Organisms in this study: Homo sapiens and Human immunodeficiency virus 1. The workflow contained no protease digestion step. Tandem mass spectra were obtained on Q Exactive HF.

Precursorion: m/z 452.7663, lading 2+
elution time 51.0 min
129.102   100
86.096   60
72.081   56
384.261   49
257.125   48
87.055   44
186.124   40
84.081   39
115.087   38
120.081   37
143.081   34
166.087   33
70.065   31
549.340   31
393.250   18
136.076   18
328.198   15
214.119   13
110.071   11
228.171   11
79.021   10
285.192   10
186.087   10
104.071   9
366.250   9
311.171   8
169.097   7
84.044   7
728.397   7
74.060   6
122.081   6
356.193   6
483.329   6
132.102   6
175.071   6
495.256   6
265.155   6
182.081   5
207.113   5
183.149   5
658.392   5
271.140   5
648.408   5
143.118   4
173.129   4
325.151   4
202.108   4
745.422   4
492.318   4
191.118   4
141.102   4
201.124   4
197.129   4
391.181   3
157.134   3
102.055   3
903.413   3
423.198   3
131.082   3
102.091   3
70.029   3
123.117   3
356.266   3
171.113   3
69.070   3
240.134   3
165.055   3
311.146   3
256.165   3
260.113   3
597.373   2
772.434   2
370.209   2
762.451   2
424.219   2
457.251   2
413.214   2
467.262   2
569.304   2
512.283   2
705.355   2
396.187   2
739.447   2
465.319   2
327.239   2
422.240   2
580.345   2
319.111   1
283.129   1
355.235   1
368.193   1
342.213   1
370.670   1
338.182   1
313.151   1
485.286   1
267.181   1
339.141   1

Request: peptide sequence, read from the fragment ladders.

The 2+ precursor ion, m/z 452.7663, has neutral mass 903.518 Da.

y series, read from the C-terminus, beginning at water plus a proton (19.018):
y1 166.087: +147.069 = F
y2 265.155: +99.068 = V
y3 393.250: +128.095 = K
y4 492.318: +99.068 = V
y5 549.340: +57.022 = G
y6 648.408: +99.068 = V
y7 762.451: +114.043 = N
How far from the last y ion to MH+? 142.07 = tentatively A + A

b series, N-terminal residue first, counted from a proton (1.007):
b2 143.081: +142.074 = tentatively A + A
b3 257.125: +114.044 = N
b4 356.193: +99.068 = V
b5 413.214: +57.021 = G
b6 512.283: +99.069 = V
b8 739.447: +227.164 = a gap, perhaps K + V
The gap from the last b ion to the whole peptide (MH+, less water) is 147.07, which corresponds to F

Result: [gap 142.074]NVGVKVF, incomplete where a mass is shown.

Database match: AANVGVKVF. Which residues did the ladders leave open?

The gap of 142.074 is AA, calculated 142.074.
The peptide's calculated mass is 903.518 Da.

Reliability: firm
Peak labels:
- 72.081: immonium V
- 384.261: internal VGVK
- 257.125: b3
- 87.055: immonium N
- 84.081: immonium K-NH3
- 115.087: a2
- 120.081: immonium F
- 143.081: b2
- 166.087: y1
- 549.340: y5
- 393.250: y3
- 328.198: a4
- 285.192: internal GVK
- 356.193: b4
- 495.256: b6-NH3
- 265.155: y2
- 271.140: internal NVG
- 648.408: y6
- 745.422: y7-NH3
- 492.318: y4
- 256.165: internal VGV
- 370.209: internal NVGV
- 762.451: y7
- 413.214: b5
- 512.283: b6
- 396.187: b5-NH3
- 739.447: b8
- 327.239: internal VKV
- 338.182: b4-H2O